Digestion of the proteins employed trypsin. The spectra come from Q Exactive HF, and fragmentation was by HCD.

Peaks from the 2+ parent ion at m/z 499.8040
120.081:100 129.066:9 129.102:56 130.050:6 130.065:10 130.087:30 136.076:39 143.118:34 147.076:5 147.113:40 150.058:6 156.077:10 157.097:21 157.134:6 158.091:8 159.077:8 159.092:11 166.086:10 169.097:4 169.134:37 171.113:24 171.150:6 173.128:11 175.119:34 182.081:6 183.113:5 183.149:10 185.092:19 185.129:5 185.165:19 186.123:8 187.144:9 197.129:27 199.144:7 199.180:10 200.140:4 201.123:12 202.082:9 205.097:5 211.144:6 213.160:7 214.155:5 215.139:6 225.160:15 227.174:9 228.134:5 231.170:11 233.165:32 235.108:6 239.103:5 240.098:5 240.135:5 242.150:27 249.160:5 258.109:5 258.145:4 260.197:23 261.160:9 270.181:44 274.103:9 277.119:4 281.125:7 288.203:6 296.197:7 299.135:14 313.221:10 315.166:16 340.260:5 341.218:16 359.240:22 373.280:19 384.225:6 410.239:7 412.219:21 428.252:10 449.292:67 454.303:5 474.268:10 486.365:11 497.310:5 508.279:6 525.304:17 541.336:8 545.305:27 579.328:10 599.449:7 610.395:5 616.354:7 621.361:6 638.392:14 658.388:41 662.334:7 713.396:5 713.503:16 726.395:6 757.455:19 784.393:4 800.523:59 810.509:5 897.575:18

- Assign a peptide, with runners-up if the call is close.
  AGLVLADALR 99%

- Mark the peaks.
  658.388 [y6+]; 175.119 [y1+]; 242.150 [b3+]; 545.305 [y5+]; 359.240 [y3+]; 757.455 [y7+]; 341.218 [b4+]; 313.221 [a4+]; 474.268 [y4+]; 129.066 [b2+]; 158.091 [y1-NH3+]; 288.203 [y2+]; 454.303 [b5+]; 214.155 [a3+]

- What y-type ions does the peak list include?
  y1, y2, y3, y4, y5, y6 and y7.

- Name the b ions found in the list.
  b2, b3, b4 and b5.